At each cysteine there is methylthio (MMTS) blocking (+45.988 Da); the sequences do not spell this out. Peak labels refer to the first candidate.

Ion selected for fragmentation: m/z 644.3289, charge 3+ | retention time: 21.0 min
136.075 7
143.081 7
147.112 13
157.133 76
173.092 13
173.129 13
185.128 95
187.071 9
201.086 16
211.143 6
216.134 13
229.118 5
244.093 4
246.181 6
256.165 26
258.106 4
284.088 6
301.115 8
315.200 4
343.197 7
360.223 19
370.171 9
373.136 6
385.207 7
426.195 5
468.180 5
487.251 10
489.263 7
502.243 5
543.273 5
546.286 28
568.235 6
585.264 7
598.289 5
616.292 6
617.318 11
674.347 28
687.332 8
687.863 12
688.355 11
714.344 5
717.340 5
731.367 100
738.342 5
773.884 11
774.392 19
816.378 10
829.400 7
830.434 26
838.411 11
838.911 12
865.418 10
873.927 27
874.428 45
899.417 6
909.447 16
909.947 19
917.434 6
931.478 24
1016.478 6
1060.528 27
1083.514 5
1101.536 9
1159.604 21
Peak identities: 147.11 (y_1 +K), 246.18 (y_2 +V), 360.22 (y_3 +N), 489.26 (y_4 +E), 546.29 (y_5 +G), 617.32 (y_6 +A), 674.35 (y_7 +G), 731.37 (y_8 +G), 830.43 (y_9 +V), 931.48 (y_10 +T), 1060.53 (y_11 +E), 1159.60 (y_12 +V), 687.86 (y_14^2+ +SK), 773.88 (y_16^2+ +GD), 838.41 (y_17^2+ +E), 873.93 (y_18^2+ +A), 909.45 (y_19^2+ +A), 185.13 (b_2 +LA), 256.17 (b_3 +A), 385.21 (b_4 +E), 1101.54 (b_11), 343.20 (y_3-NH3), 714.34 (y_8-NH3), 829.40 (y_17-H2O^2+), 865.42 (y_18-NH3^2+), 157.13 (a_2), 143.08 (internal-AA), 173.09 (internal-AE-CO), 187.07 (internal-EG), 201.09 (internal-AE), 216.13 (internal-SK), 229.12 (internal-VE), 244.09 (internal-EN), 258.11 (internal-AEG), 301.12 (internal-GEN), 315.20 (internal-SKV), 373.14 (internal-AEGD), 774.39 (y_16^2+ M+1), 838.91 (y_17^2+ M+1), 874.43 (y_18^2+ M+1), 909.95 (y_19^2+ M+1)
Call: LAAEGDSKVETVGGAGENVK - almost certain
Modifications: none; Molecular formula: C80H135N23O32; Precursor mass error: +0.3 ppm; Bonds covered: 17 of 19; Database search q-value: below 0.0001; Taxon: Diaphorina citri; Residues the ladder does not order: G5-D6, S7-K8

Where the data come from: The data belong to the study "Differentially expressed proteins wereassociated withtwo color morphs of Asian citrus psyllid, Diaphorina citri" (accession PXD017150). The biological source of the sample is Diaphorina citri. Whole psyllids cryoground, TCA/acetone precipitation, urea/TEAB resuspension, DTT reduction, MMTS alkylation, trypsin digestion, MCX SPE cleanup; LC-MS/MS on a Q Exactive. Digestion enzyme: trypsin. Measurements were performed with Q Exactive as the instrument.